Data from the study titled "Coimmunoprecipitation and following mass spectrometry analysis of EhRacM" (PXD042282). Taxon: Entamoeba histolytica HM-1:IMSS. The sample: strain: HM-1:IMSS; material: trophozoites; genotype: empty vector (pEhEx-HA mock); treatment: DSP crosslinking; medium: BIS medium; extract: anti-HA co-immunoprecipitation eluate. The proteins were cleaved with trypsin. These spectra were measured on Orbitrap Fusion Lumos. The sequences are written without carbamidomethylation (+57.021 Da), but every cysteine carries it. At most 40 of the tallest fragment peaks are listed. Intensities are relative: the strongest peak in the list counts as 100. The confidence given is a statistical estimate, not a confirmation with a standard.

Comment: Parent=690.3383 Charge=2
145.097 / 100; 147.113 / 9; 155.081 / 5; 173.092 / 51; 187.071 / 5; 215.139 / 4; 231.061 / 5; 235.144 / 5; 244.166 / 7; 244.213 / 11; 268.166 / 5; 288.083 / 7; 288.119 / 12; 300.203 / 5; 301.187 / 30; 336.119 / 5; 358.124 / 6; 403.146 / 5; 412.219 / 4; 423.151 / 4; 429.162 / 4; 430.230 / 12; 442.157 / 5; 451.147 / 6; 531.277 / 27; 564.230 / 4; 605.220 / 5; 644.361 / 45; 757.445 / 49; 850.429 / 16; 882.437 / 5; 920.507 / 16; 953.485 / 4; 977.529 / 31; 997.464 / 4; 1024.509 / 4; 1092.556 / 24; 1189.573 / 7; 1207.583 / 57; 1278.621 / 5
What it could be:
#1 TADDGYILTEGPK	0.99
Mods: none; Chemical formula: C60H94N14O23; Cleavages seen: 12 of 12; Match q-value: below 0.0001; Neutral mass: 1378.662 Da
Labelled peaks: a2 (145.10), y1 (147.11), b2-18 (155.08), b2 (173.09), AD internal (187.07), LT internal (215.14), DD internal (231.06), y2 (244.17), DDG internal (288.08), b3 (288.12), y3 (301.19), DGY internal (336.12), b4 (403.15), y4-18 (412.22), y4 (430.23), b5-18 (442.16), DDGY internal (451.15), y5 (531.28), b6-18 (605.22), y6 (644.36), y7 (757.45), y8 (920.51), y9 (977.53), y10 (1092.56), y11-18 (1189.57), y11 (1207.58), y12 (1278.62)